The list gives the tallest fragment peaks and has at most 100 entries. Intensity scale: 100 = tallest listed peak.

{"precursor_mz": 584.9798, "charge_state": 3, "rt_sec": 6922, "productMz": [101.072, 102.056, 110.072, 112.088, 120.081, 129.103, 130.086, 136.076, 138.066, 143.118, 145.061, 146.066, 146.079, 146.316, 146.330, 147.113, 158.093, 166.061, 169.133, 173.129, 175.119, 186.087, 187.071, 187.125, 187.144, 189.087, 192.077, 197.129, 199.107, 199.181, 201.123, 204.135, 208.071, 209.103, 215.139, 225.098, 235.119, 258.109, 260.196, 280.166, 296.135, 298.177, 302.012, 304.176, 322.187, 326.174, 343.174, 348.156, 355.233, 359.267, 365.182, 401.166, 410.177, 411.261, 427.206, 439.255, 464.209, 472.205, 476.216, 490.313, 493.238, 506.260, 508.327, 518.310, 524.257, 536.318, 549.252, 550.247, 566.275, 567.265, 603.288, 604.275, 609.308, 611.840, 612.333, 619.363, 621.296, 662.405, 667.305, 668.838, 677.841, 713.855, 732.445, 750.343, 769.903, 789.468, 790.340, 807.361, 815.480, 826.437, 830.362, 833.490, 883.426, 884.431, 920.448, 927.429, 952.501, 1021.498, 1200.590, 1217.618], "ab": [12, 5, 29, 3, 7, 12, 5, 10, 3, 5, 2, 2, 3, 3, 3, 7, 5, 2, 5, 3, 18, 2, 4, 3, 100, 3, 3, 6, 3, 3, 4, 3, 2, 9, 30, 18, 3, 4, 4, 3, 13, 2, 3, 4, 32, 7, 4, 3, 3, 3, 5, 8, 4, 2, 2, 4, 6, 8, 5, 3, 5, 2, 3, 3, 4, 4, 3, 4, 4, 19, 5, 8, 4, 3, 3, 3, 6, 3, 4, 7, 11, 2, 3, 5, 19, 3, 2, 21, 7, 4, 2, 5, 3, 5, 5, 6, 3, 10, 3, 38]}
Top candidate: TLLAHPVTLGEQQW(diox)K (90%)
Modified residues: dioxidation on W14
Elemental formula: C79H125N21O24
Monoisotopic mass: 1751.9206 Da
Cleavages seen: 12 of 14
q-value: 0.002
Protein: Ankyrin repeat domain-containing protein 1 (ANKRD1, Q15327)
Location: 47-61
Neutral mass: 1751.918 Da
Peak identities:
- 147.11: y1+
- 365.18: y2+
- 493.24: y3+
- 621.30: y4+
- 750.34: y5+
- 807.36: y6+
- 920.45: y7+
- 1021.50: y8+
- 1217.62: y10+
- 609.31: y10++
- 677.84: y11++
- 769.90: y13++
- 826.44: y14++
- 215.14: b2+
- 536.32: b5+
- 732.45: b7+
- 833.49: b8+
- 129.10: y1-H2O+
- 130.09: y1-NH3+
- 348.16: y2-NH3+
- 476.22: y3-NH3+
- 603.29: y4-H2O+
- 604.28: y4-NH3+
- 790.34: y6-NH3+
- 1200.59: y10-NH3+
- 668.84: y11-H2O++
- 197.13: b2-H2O+
- 518.31: b5-H2O+
- 815.48: b8-H2O+
- 187.14: a2+
- 508.33: a5+
- 173.13: int(VT-CO)
- 187.07: int(GE)
- 201.12: int(VT)
- 209.10: int(AH)
- 235.12: int(HP)
- 258.11: int(EQ)
- 280.17: int(PVT-H2O)
- 298.18: int(PVT)
- 322.19: int(LAH)
- 411.26: int(PVTL)
- 101.07: immonium Q
- 102.06: immonium E
- 110.07: immonium H

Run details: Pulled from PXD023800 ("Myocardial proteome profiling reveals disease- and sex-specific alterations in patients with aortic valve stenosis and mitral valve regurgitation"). The specimen is from Homo sapiens. Sample details: run type: pooled QC; method: Q Exactive HF-X, label-free data-dependent acquisition, unfractionated. The protein sample was treated with trypsin for digestion. Peptides were fragmented with HCD.